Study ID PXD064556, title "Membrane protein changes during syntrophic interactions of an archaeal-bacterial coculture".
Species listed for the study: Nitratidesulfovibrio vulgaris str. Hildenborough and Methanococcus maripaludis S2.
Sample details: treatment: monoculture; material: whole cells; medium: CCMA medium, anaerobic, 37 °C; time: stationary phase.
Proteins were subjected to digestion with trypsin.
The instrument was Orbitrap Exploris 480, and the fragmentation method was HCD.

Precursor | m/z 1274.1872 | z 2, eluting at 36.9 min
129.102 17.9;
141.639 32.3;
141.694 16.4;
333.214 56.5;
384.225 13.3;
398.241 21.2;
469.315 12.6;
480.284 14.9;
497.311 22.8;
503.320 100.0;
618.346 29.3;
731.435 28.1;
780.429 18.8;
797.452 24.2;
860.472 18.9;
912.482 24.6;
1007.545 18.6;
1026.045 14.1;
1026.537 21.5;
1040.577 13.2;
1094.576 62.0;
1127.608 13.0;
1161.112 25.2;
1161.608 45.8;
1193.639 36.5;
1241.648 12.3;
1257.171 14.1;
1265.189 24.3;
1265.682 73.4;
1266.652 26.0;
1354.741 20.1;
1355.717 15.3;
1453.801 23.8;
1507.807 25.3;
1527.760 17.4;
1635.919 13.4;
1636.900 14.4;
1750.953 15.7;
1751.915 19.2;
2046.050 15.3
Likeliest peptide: LLGNVSNVDKSNIVSFELDGISVK [99%]
Modifications: none
Monoisotopic mass: 2546.3592 Da
Mass error: +0.3 ppm
Explained intensity: 81%
Measured neutral mass: 2546.360 Da
Order taken from the database: G3-N4, S6-V8, G20-I21, S22-K24
Ions assigned:
- 129.102: y1-H2O
- 333.214: y3
- 384.225: internal LGNV
- 398.241: b4
- 469.315: a5
- 480.284: b5-NH3
- 497.311: b5
- 503.320: y5
- 618.346: y6
- 731.435: y7
- 780.429: b8-NH3
- 797.452: b8
- 860.472: y8
- 912.482: b9
- 1007.545: y9
- 1026.045: y19++
- 1040.577: b10
- 1094.576: y10
- 1127.608: b11
- 1161.112: y22++
- 1161.608: y22++ 13C
- 1193.639: y11
- 1241.648: b12
- 1265.189: prec-H2O++
- 1265.682: prec-NH3++
- 1354.741: b13
- 1453.801: b14
- 1507.807: y14
- 1635.919: y15
- 1750.953: y16